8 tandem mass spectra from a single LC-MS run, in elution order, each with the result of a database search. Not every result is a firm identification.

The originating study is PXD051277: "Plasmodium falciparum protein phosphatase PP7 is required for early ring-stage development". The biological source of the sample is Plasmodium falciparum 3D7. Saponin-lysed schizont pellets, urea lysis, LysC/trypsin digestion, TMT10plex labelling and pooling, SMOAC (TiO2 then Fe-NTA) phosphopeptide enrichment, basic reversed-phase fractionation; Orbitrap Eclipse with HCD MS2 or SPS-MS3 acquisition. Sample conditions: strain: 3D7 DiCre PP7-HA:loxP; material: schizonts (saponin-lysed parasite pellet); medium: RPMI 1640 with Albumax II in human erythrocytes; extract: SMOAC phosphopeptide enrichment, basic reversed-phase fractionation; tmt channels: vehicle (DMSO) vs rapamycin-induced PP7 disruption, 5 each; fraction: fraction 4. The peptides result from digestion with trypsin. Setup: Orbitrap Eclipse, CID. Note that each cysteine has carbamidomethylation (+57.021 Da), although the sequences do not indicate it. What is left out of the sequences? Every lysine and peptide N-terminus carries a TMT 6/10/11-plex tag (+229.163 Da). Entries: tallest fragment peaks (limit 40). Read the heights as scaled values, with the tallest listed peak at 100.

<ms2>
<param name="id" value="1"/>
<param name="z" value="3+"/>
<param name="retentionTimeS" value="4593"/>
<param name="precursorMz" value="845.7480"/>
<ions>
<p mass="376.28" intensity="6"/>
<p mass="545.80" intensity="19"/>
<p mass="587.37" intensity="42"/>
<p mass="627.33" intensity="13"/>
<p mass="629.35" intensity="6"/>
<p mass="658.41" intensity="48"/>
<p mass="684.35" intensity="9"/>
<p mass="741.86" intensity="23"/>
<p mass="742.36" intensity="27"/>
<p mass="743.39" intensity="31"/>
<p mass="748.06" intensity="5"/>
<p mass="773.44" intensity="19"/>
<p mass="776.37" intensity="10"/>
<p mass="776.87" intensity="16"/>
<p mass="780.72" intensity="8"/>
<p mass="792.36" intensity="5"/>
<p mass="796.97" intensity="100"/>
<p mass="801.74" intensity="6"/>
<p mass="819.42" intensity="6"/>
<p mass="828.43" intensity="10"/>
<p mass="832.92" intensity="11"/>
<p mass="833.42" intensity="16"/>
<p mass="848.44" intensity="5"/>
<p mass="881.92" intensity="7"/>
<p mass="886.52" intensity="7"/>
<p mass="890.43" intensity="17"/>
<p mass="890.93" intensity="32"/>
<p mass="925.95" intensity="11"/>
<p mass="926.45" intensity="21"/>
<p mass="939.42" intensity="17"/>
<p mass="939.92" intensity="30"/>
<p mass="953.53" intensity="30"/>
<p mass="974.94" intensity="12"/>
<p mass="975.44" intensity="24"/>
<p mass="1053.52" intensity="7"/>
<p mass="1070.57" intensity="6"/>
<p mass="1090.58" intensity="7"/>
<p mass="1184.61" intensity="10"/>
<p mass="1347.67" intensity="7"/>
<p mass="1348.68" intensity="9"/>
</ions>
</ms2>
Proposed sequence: GENVNPLHYNDS[Phospho]IDAPNK [almost certain, 99%]
PTMs: phosphorylation on S12 | Calculated monoisotopic mass: 2534.2208 Da | Precursor error: +0.5 ppm | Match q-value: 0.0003 | Taxon: Plasmodium falciparum | Measured neutral mass: 2534.222 Da
Matched peaks: y4 658.41 | y3 587.37 | b14-H3PO4 2+ 13C 890.93 | b5 743.39 | b14 2+ 13C 939.92 | b7 953.53 | b11 2+ 13C 742.36 | b15 2+ 13C 975.44 | b11 2+ 741.86 | b15-H3PO4 2+ 13C 926.45 | b8 2+ 545.80 | y5 773.44 | b14 2+ 939.42 | b14-H3PO4 2+ 890.43 | b13-H3PO4 2+ 13C 833.42 | b12-H3PO4 2+ 13C 776.87 | b9 2+ 627.33 | b15 2+ 974.94 | b13-H3PO4 2+ 832.92 | b15-H3PO4 2+ 925.95 | y9-H3PO4 1184.61 | b12-H3PO4 2+ 776.37 | b10 2+ 684.35 | y10-H3PO4 13C 1348.68 | y10-H3PO4 1347.67 | y7 1053.52 | b8 1090.58 | y6 886.52 | b4 629.35 | y1 376.28 | y8-H3PO4 1070.57

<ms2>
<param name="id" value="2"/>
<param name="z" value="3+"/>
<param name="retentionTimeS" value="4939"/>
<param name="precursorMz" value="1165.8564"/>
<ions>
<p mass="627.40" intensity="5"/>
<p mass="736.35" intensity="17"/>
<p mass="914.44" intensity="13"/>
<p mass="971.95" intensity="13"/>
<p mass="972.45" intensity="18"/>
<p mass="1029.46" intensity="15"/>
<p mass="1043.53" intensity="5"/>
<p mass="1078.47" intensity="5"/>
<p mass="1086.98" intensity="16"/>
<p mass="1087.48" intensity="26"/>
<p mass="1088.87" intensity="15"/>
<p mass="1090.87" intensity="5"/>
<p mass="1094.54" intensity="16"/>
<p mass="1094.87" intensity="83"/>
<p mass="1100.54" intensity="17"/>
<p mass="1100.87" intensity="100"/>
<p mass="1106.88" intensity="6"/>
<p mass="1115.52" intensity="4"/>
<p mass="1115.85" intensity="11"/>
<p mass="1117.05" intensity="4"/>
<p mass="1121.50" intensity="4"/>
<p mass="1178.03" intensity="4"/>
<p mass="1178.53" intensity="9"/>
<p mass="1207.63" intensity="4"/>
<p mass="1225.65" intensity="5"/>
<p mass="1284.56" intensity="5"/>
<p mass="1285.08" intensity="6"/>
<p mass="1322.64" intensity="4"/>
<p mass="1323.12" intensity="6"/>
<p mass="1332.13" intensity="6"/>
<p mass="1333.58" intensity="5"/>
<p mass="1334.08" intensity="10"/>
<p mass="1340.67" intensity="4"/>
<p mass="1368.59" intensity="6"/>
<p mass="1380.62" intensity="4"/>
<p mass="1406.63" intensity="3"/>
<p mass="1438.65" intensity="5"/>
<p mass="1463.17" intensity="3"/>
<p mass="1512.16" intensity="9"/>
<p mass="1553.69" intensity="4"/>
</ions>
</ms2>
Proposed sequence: NNYDYNNNKNDDDDS[Phospho]INVSSS[Phospho]LK [less likely, 30%] / NNYDYNNNKNDDDDS[Phospho]INVSS[Phospho]SLK [less likely, 30%] / NNYDYNNNKNDDDDS[Phospho]INVS[Phospho]SSLK [less likely, 25%]
Taxon: Plasmodium falciparum | Measured neutral mass: 3494.547 Da
Matched peaks, assuming the first: b14 2+ 13C 1087.48 | b12 2+ 13C 972.45 | b4 736.35 | b14 2+ 1086.98 | b13 2+ 1029.46 | b12 2+ 971.95 | b11 2+ 914.44 | b18 2+ 13C 1334.08 | b16-H3PO4 2+ 13C 1178.53 | b19-NH3 2+ 1368.59 | y10 1438.65 | b14-NH3 2+ 1078.47 | y9-H3PO4 1225.65 | b18 2+ 1333.58 | y7 1043.53 | b16-H3PO4 2+ 1178.03 | y10-H3PO4 1340.67 | y19 2+ 1380.62

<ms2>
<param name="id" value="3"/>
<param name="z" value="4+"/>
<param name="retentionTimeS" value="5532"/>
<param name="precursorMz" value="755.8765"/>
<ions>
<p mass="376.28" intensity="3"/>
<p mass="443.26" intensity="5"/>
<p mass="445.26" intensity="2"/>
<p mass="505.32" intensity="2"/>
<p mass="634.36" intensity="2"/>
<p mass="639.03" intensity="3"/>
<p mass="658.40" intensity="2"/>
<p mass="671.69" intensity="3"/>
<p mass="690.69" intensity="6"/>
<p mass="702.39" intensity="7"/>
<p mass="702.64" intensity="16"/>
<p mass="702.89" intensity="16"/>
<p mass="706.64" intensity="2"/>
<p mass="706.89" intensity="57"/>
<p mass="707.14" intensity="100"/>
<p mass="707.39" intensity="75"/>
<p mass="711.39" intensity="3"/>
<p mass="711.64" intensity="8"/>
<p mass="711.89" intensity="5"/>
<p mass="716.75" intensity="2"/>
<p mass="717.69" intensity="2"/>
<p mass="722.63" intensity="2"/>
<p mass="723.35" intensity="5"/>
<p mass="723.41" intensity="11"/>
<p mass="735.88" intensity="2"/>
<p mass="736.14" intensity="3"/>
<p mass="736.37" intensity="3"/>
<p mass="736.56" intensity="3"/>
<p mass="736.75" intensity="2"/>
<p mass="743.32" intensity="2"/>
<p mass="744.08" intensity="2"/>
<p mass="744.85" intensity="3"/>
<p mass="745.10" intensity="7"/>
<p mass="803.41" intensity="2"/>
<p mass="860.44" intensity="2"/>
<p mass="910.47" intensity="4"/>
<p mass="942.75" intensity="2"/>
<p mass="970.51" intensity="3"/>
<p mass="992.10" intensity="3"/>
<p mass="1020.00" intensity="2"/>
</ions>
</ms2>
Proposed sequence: DKNS[Phospho]FENVKNS[Phospho]FEEEK [highly likely, 90%]
PTMs: phosphorylation on S4 and phosphorylation on S11 | Calculated monoisotopic mass: 3019.4752 Da | Precursor error: +0.5 ppm | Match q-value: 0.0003 | Taxon: Plasmodium falciparum | Measured neutral mass: 3019.477 Da
Matched peaks: b4-H3PO4 2+ 443.26 | y5 910.47 | y1 376.28 | y12-H3PO4 2+ 970.51 | y3 634.36 | y2 505.32

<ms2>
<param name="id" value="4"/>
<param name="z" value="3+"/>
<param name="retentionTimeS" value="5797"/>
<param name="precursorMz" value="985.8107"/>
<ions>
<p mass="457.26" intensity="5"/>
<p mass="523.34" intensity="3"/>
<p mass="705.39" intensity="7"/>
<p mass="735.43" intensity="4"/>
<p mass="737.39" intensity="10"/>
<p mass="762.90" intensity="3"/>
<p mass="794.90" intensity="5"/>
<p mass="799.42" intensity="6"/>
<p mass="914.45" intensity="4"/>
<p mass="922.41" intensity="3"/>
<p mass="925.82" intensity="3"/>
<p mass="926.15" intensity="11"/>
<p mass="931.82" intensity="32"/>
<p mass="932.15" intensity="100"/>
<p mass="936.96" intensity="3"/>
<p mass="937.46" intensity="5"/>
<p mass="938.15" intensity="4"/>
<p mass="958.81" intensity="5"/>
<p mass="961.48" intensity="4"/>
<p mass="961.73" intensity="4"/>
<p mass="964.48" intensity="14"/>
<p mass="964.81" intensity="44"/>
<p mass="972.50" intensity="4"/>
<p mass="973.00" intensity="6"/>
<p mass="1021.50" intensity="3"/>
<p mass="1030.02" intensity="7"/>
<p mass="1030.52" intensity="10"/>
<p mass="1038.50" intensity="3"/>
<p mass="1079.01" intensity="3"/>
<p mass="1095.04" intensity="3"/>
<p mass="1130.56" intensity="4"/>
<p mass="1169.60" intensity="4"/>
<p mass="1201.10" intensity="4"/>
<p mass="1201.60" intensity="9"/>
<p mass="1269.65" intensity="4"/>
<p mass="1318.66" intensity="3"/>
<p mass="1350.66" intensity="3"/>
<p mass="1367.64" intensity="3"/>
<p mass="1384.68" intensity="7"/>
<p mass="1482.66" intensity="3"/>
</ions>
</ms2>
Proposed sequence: SAS[Phospho]AAAILEEDDSKDDM[Oxidation]EFK [about even, 60%] / S[Phospho]ASAAAILEEDDSKDDM[Oxidation]EFK [less likely, 30%]
Taxon: Plasmodium falciparum | Measured neutral mass: 2954.410 Da
Matched peaks, assuming the first: precursor-CH4SO 3+ 13C 964.81 | precursor-CH4SO 3+ 964.48 | y8 2+ 737.39 | b16-H3PO4 2+ 13C 1030.52 | y17 2+ 13C 1201.60 | b16-H3PO4 2+ 1030.02 | y8-CH4SO 2+ 705.39 | b12-H3PO4 1384.68 | y4 799.42 | b15-H3PO4 2+ 13C 973.00 | y9 2+ 794.90 | b3-H3PO4 457.26 | y5 914.45 | y4-CH4SO 735.43 | b15-H3PO4 2+ 972.50 | y17 2+ 1201.10 | b11-H3PO4 1269.65 | b12 1482.66 | y9-CH4SO 2+ 762.90 | y2 523.34 | b16 2+ 1079.01 | b15 2+ 1021.50 | b11 1367.64

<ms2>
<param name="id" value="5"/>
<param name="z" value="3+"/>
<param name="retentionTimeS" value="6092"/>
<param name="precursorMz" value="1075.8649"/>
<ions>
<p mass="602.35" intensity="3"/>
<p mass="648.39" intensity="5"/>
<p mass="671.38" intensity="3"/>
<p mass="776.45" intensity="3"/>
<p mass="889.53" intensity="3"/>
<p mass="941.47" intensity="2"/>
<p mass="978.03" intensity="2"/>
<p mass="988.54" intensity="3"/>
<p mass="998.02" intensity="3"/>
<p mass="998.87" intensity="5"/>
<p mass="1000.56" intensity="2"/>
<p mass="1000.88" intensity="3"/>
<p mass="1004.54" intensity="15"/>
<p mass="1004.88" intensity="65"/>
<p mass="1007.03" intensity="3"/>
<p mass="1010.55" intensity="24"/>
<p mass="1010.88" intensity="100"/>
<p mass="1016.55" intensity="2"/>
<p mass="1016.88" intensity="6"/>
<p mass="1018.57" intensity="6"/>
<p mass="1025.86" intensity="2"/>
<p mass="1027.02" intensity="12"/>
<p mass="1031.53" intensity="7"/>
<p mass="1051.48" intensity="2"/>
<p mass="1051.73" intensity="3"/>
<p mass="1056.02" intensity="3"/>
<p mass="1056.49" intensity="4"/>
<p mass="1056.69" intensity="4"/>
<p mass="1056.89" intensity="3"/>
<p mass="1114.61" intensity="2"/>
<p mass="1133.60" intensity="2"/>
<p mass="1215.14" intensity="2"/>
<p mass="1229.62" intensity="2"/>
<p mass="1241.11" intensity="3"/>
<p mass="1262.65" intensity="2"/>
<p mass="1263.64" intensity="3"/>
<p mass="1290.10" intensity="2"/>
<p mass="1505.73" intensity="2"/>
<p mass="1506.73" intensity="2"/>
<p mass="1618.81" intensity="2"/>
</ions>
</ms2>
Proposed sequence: QMLS[Phospho]NS[Phospho]SLKLNEEDELQGSQK [about even, 40%] / QMLS[Phospho]NSS[Phospho]LKLNEEDELQGSQK [less likely, 35%] / QMLSNS[Phospho]S[Phospho]LKLNEEDELQGSQK [less likely, 15%]
Taxon: Plasmodium falciparum | Measured neutral mass: 3224.573 Da
Matched peaks, assuming the first: y7 1018.57 | y4 648.39 | y18-H3PO4 2+ 1263.64 | y13 2+ 988.54 | b3 602.35 | y5 776.45 | b4-H3PO4 671.38 | y6 889.53 | y8 1133.60 | y7-H2O 1000.56 | y11 13C 1506.73 | y12 1618.81 | y11 1505.73 | y9 1262.65

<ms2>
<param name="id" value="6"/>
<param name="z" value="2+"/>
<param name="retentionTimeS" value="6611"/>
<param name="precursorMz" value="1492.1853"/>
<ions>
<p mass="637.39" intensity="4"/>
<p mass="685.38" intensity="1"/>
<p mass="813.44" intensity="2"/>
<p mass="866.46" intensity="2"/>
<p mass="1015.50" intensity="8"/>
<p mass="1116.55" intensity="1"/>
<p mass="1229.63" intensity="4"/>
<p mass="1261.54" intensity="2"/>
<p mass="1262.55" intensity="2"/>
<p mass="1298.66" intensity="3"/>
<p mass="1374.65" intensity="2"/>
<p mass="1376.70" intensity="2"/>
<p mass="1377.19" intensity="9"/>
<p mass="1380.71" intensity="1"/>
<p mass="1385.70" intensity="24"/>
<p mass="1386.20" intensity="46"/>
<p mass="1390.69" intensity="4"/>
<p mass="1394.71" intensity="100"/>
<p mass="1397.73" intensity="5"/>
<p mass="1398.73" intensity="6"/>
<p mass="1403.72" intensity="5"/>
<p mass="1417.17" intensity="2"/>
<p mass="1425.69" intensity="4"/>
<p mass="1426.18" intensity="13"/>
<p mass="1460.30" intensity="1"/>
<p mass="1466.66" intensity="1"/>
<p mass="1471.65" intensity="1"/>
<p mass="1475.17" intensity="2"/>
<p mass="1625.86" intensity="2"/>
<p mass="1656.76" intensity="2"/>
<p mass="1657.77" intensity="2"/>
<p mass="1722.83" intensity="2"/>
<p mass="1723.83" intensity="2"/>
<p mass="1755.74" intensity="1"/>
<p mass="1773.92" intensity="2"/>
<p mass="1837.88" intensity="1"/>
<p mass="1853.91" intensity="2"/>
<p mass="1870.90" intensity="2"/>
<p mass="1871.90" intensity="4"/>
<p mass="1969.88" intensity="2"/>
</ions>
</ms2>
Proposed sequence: NNNIQSDTLS[Phospho]VNINNS[Phospho]NDFNK [almost certain, 99%]
PTMs: phosphorylation on S10 and phosphorylation on S16 | Calculated monoisotopic mass: 2982.3527 Da | Precursor error: +1.1 ppm | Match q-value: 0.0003 | Taxon: Plasmodium falciparum | Measured neutral mass: 2982.356 Da
Matched peaks: b7 1015.50 | b11-H3PO4 13C 1398.73 | b11-H3PO4 1397.73 | b9 1229.63 | y14-H3PO4 13C 1871.90 | y3 637.39 | y10-H3PO4 1390.69 | b10-H3PO4 1298.66 | b5 813.44 | b13 13C 1723.83 | y12-H3PO4 13C 1657.77 | y8 13C 1262.55 | y8 1261.54 | y5 866.46 | b13 1722.83 | y12-H3PO4 1656.76 | y14-H3PO4 1870.90 | b4 685.38 | y10-NH3 1471.65 | b8 1116.55

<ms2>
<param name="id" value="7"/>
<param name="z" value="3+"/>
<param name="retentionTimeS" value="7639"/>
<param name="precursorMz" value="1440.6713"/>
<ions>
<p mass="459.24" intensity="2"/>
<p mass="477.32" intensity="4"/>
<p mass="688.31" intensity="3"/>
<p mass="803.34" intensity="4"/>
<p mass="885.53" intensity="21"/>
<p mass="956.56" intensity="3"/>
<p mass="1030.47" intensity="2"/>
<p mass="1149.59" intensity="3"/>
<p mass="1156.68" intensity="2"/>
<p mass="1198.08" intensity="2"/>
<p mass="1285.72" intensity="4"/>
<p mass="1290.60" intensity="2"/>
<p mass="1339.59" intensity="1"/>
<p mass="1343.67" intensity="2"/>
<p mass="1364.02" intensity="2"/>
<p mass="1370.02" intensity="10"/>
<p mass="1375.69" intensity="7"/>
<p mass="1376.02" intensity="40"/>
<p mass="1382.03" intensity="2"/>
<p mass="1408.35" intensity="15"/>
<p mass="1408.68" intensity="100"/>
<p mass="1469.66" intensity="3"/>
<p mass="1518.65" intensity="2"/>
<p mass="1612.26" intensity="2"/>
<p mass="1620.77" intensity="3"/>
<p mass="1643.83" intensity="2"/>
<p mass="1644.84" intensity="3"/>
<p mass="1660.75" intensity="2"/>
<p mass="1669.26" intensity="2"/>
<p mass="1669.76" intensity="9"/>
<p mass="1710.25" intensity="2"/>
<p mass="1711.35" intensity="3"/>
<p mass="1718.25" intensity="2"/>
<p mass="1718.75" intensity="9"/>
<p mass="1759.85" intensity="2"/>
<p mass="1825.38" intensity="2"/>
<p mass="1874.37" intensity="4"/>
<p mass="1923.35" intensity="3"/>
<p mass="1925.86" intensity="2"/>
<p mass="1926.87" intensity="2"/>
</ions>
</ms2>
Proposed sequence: NDNDDNIS[Phospho]LEELQKIDS[Phospho]DENDESLAPPVDTK [highly likely, 90%]
PTMs: phosphorylation on S8 and phosphorylation on S17 | Calculated monoisotopic mass: 4318.9863 Da | Precursor error: +1.3 ppm | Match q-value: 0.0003 | Taxon: Plasmodium falciparum | Measured neutral mass: 4318.992 Da
Matched peaks: y6 885.53 | b5 803.34 | y28 2+ 1874.37 | y2 477.32 | y10 1285.72 | y7 956.56 | b4 688.31 | y13 13C 1644.84 | y15 13C 1926.87 | y28-H3PO4 2+ 1825.38 | y13 1643.83 | b25 2+ 1718.25 | b7 1030.47 | y9 1156.68 | b25-H3PO4 2+ 1669.26 | b16 2+ 1198.08 | b2 459.24 | y15 1925.86

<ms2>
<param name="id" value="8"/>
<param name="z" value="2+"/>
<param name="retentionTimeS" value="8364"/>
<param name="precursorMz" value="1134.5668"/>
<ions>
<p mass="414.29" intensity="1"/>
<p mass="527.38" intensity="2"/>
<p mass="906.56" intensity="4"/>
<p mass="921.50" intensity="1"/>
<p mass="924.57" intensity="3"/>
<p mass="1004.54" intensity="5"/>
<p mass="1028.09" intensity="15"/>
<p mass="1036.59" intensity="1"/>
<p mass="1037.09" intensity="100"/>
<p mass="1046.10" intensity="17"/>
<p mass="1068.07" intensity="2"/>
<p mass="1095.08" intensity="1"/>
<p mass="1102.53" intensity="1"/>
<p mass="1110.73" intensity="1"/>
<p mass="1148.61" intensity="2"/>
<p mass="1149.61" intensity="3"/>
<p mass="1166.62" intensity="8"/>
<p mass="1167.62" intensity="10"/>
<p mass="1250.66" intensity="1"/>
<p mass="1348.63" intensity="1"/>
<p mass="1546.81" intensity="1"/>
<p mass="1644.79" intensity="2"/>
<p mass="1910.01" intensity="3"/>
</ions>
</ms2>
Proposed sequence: IAIS[Phospho]NIT[Phospho]PSHILLEDSR [highly likely, 85%]
PTMs: phosphorylation on S4 and phosphorylation on T7 | Calculated monoisotopic mass: 2267.1167 Da | Precursor error: +1.0 ppm | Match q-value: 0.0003 | Taxon: Plasmodium falciparum | Measured neutral mass: 2267.119 Da
Matched peaks: y10 13C 1167.62 | y10 1166.62 | b7-H3PO4 1004.54 | y10-H2O 13C 1149.61 | y10-H2O 1148.61 | b3 527.38 | b7 1102.53 | b6 921.50 | b2 414.29